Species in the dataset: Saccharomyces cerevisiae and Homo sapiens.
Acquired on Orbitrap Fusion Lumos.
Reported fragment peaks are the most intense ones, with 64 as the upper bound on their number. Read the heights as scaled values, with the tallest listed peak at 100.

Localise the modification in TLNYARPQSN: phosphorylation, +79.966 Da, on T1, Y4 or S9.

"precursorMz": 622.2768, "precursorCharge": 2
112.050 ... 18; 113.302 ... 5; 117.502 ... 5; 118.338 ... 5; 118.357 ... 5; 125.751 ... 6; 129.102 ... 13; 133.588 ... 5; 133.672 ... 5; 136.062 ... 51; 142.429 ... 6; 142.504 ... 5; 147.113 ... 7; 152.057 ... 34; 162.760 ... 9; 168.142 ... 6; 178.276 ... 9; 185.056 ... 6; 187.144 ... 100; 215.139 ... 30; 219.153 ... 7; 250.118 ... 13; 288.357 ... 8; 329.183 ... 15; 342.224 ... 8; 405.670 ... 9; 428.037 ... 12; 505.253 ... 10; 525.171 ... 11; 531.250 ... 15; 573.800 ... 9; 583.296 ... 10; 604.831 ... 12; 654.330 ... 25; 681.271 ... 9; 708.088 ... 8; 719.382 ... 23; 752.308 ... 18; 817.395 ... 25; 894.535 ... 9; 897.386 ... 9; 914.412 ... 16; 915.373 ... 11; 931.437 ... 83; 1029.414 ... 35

A fit to y4 at 525.171, b6 at 719.382 and y6 at 752.308 is obtained with S9 and not with Y4. It is S9, and not T1, that fits b2 at 215.139, b6 at 719.382 and y8 at 1029.414. The modification is placed on S9, which gives TLNYARPQS(+79.97)N.

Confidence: near certain, 99%
Fragment matches: 187.144 a2, 215.139 b2, 329.183 b3, 505.253 internal NYAR, 525.171 y4, 583.296 y5-H3PO4, 654.330 y6-H3PO4, 681.271 y5, 719.382 b6, 752.308 y6, 817.395 y7-H3PO4, 915.373 y7, 931.437 y8-H3PO4, 1029.414 y8